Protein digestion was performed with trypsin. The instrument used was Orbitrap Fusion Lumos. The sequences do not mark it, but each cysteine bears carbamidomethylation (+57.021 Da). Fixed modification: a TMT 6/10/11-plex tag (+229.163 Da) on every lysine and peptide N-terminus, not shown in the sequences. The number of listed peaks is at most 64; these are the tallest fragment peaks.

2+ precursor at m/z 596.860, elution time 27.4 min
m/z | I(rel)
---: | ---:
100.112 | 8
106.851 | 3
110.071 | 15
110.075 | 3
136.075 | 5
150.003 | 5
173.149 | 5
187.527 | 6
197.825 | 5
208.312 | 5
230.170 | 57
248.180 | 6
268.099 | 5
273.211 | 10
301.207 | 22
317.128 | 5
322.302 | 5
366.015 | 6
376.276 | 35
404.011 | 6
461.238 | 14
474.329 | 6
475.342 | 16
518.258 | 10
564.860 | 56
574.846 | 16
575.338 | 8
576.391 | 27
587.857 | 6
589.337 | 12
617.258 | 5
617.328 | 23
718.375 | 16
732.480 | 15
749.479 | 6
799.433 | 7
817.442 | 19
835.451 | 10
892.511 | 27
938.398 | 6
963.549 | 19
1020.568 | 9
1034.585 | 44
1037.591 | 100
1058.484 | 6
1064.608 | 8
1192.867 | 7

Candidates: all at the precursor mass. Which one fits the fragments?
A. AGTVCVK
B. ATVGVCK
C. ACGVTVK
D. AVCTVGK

Answer C: ACGVTVK. The b and y ion matches total 6 for A, 4 for B, 11 for C and 4 for D.

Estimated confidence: very strong, 99%
Peak assignments:
230.170  whole tag
273.211  a1
301.207  b1
317.128  int(CGV)
376.276  y1
461.238  b2
475.342  y2
518.258  b3
576.391  y3
587.857  precursor-H2O++
617.328  b4
718.375  b5
732.480  y5
799.433  b6-H2O
817.442  b6
892.511  y6